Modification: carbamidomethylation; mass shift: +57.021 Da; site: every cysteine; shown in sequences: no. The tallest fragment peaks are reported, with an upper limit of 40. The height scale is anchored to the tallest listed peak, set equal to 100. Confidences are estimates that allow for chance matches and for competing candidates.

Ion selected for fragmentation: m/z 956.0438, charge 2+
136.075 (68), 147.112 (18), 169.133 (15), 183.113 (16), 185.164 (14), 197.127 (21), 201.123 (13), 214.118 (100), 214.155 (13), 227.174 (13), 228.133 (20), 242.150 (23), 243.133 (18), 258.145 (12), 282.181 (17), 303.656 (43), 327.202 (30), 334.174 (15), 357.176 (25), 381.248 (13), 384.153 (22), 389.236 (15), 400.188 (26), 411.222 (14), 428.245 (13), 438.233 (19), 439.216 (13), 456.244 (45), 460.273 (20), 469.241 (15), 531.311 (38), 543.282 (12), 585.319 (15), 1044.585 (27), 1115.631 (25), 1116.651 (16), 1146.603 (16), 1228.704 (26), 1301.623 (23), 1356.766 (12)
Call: VNIEVQLASELAIAAIEK
Posterior probability: 99%
Chemical formula: C85H147N21O28 | Error: +0.3 ppm | Share of listed intensity explained: 56% | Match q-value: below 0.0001 | Protein's organism: Homo sapiens | Observed mass: 1910.073 Da
Fragment matches:
y1: 147.112
b2: 214.118
QL-CO internal: 214.155
NI internal: 228.133
QL internal: 242.150
IE internal: 243.133
y2-H2O: 258.145
b3: 327.202
NIE internal: 357.176
y3: 389.236
a4: 428.245
b4-H2O: 438.233
b4-NH3: 439.216
b4: 456.244
y4: 460.273
y5: 531.311
y10: 1044.585
y11: 1115.631
y12: 1228.704
y13: 1356.766

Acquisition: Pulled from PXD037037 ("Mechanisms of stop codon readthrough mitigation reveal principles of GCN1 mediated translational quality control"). The study covers Caenorhabditis elegans and Homo sapiens. The peptides result from digestion with trypsin. Fragmentation was carried out by HCD, with Q Exactive HF as the instrument.